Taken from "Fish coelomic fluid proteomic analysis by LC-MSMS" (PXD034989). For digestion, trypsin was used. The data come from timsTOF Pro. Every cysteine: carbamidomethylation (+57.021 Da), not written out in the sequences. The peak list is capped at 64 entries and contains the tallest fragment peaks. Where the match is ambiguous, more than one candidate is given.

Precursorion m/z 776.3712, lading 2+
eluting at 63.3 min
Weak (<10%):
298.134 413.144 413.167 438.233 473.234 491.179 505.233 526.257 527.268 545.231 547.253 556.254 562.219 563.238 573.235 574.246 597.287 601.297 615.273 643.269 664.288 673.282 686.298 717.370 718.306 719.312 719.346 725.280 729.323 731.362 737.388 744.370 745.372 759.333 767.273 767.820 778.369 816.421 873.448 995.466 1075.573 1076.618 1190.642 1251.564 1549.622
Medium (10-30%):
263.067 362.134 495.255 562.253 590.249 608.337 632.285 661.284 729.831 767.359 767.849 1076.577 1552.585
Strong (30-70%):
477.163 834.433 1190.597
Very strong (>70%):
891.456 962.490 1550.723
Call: M(+15.99)DVDLAGPEIGFGSK (confidence 99%)
Modified residues: oxidation on M1 | Monoisotopic mass: 1550.7287 Da | Intensity explained: 65% | Backbone bonds with an ion: 10 of 14 | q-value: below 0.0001 | Neutral mass: 1550.728 Da | Order not fixed by the main ion series: M1-D2, F12-K15
Matched peaks:
ion	m/z
y4	438.233
y5 +G	495.255
y6 +I	608.337
y7 +E	737.388
y8 +P	834.433
y9 +G	891.456
y10 +A	962.490
y11 +L	1075.573
y12 +D	1190.597
b2 +M(+15.99)D	263.067
b3 +V	362.134
b4 +D	477.163
b5 +L	590.249
b6 +A	661.284
b7 +G	718.306
y8-H2O	816.421
y9-H2O	873.448
y10-NH3 2+	473.234
b4-CH4SO	413.167
b6-CH4SO	597.287
b6-H2O	643.269
a5	562.253
prec-CH4SO 2+	744.370
prec-H2O 2+	767.359
prec-NH3 2+	767.849
internal-PEIGFG	601.297